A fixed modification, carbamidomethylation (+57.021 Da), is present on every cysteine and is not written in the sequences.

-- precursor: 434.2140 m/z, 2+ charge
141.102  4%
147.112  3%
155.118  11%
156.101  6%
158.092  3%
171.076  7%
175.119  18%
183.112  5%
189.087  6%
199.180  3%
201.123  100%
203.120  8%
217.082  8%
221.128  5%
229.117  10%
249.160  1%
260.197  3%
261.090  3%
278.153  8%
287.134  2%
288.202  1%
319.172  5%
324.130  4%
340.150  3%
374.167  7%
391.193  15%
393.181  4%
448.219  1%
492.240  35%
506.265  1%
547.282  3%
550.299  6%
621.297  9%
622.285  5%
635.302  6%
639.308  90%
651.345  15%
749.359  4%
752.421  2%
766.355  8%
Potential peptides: {"DIFTSER": "very likely"}
Chemical formula: C37H58N10O14 | Mass error: +0.1 ppm | Share of listed intensity explained: 72% | Cleavages seen: 4 of 6 | Protein: Fused vitamin K epoxide reductase/thioredoxin (B9G79_08610, A0A1Z3N884) | Protein's organism: Bdellovibrio bacteriovorus | Residues whose order the peaks leave open: D1-I2, S5-E6
Peak assignments: 201.123 -> a2, 639.308 -> y5, 492.240 -> y4, 175.119 -> y1, 391.193 -> y3, 229.117 -> b2, 621.297 -> y5-H2O, 217.082 -> internal SE, 171.076 -> internal TS-H2O, 374.167 -> y3-NH3, 189.087 -> internal TS, 622.285 -> y5-NH3, 158.092 -> y1-NH3, 287.134 -> y2-NH3

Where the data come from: Sample details: organism: Bdellovibrio bacteriovorus; material: cells; extract: whole cell extract; method: Q Exactive, HCD, 120 min gradient. Enzyme: trypsin. How were the ions fragmented? By HCD.